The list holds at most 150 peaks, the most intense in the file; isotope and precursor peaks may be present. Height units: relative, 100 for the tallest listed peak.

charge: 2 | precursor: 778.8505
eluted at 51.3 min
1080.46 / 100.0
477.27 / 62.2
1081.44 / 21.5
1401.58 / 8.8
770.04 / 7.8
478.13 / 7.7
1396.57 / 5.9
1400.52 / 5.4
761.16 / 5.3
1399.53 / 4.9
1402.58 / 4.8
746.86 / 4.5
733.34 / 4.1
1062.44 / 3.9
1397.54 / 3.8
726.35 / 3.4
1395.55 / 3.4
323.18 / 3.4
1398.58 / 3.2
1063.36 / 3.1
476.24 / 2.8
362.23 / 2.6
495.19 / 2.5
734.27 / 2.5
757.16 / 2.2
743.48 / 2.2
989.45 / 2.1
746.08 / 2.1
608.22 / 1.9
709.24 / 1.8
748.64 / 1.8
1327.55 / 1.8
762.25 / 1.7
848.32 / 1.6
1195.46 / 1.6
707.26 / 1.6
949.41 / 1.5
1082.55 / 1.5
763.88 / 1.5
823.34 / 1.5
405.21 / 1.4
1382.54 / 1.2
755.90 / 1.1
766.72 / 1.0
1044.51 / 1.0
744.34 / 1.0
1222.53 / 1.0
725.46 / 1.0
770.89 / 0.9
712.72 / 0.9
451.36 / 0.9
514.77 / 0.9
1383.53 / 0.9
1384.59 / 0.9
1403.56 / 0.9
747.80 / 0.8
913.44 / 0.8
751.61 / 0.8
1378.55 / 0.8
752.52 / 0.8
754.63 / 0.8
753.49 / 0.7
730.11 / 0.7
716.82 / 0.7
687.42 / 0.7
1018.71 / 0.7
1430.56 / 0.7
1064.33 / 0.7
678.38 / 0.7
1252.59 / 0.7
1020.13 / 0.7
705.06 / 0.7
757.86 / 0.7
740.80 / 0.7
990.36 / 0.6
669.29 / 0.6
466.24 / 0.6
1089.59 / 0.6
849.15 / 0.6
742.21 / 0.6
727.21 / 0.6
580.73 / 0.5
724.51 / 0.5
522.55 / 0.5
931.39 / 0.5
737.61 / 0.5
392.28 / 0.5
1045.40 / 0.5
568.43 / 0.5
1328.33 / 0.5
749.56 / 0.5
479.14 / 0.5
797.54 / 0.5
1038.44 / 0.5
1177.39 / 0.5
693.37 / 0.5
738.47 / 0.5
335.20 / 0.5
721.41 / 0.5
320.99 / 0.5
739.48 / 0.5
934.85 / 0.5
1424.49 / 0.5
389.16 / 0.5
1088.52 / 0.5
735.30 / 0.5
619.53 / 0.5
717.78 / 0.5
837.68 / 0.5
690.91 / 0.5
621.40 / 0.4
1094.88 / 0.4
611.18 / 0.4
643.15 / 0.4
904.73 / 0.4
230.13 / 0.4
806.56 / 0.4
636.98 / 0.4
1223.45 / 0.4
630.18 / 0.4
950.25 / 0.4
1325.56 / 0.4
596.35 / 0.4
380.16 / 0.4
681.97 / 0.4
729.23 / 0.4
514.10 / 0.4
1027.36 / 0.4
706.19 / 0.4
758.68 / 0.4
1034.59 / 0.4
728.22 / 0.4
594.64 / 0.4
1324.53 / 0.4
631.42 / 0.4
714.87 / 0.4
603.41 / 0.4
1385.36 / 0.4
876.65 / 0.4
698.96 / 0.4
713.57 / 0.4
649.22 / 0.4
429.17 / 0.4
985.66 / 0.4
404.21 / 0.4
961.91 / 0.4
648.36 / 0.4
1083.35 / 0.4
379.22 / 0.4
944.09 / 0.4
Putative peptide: [+304.2071]-GDPC[+57.0215]NTIC[+57.0215]C[+57.0215]R
Confidence in the match: secure
PTMs: a TMTpro tag on the N-terminus, carbamidomethylation on C4, carbamidomethylation on C8 and carbamidomethylation on C9 | Calculated mass: 1555.6866 Da | Precursor mass error: -0.1 ppm | Observed mass: 1555.686 Da | Stretches of unproven order: P3-I7, C8-R10
Peak identities: b1 (362.23), b2 (477.27), y3 (495.19), parent-H2O^2 (770.04), y8 (1080.46), y8 13C (1081.44)

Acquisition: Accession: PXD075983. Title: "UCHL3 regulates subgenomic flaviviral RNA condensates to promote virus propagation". This one is from Homo sapiens. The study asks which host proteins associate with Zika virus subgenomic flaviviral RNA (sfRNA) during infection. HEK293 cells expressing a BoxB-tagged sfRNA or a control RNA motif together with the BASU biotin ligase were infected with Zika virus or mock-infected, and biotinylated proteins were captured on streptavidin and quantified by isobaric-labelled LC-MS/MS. Sample details: strain: HEK293; material: streptavidin pulldown of cell lysate; extract: biotinylated proteins (BASU proximity labelling, streptavidin enrichment); mixed conditions: ZIKV sfRNA-BoxB or control RNA motif, Zika virus or mock infection. The protein sample was treated with trypsin for digestion. Mass spectrometer Q Exactive HF, fragmentation CID. Fragments were measured at unit resolution, so match them within 0.5 m/z.